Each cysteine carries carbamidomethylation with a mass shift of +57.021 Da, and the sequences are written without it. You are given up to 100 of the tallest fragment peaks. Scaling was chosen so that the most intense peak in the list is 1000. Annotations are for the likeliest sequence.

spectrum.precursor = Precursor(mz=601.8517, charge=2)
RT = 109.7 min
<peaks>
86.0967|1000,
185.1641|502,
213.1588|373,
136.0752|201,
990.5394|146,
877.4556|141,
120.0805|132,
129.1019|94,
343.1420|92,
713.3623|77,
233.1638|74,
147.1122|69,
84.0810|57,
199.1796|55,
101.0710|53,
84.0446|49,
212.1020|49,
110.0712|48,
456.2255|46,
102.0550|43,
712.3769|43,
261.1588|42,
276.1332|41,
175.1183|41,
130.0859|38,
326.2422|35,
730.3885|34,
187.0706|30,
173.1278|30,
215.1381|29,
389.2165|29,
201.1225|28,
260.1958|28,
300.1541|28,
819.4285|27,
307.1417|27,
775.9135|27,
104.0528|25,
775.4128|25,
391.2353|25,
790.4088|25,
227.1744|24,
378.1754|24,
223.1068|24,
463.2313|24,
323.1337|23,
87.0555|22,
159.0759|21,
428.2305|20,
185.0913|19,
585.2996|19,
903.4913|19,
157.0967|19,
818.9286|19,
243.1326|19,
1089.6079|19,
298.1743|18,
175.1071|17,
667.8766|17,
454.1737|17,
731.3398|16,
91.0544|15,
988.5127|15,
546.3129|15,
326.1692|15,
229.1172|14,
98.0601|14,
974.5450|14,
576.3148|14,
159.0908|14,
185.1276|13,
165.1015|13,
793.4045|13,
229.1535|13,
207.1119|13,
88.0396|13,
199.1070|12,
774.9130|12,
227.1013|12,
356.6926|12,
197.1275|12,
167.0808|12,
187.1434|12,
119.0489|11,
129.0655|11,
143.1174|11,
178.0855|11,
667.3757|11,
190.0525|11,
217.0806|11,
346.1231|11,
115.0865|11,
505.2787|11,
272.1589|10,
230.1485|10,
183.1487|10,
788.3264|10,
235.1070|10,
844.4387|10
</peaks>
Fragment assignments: 147.1122 -> y1, 260.1958 -> y2, 391.2353 -> y3, 505.2787 -> y4, 730.3885 -> y6, 877.4556 -> y7, 990.5394 -> y8, 1089.6079 -> y9, 213.1588 -> b2, 326.2422 -> b3, 129.1019 -> y1-H2O, 130.0859 -> y1-NH3, 585.2996 -> y5-NH3, 713.3623 -> y6-NH3, 185.1641 -> a2, 212.1020 -> PN internal, 233.1638 -> IF-CO internal, 261.1588 -> IF internal, 276.1332 -> FQ internal, 343.1420 -> PNM internal, 389.2165 -> IFQ internal, 456.2255 -> PNML internal, 84.0446 -> Q-NH3 immonium, 84.0810 -> K-NH3 immonium, 86.0967 -> L/I immonium, 87.0555 -> N immonium, 101.0710 -> Q immonium, 104.0528 -> M immonium, 120.0805 -> F immonium
Peptide matches:
1) IVIFQPNMLK (99%)
Molecular formula: C57H95N13O13S
Calculated monoisotopic mass: 1201.6893 Da
Precursor mass error: -0.4 ppm
Intensity explained: 69%
Cleavages seen: 8 of 9
Protein: Poly [ADP-ribose] polymerase (parp14rs1, A0A671W0L9)
Taxon: Sparus aurata

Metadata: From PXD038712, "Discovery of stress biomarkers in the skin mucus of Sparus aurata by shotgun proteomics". Sample from Sparus aurata. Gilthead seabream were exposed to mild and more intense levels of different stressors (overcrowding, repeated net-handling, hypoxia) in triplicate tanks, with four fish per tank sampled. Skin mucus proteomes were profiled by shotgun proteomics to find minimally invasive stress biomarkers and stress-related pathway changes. Proteins were proteolysed with trypsin. The measurements were made on Q Exactive.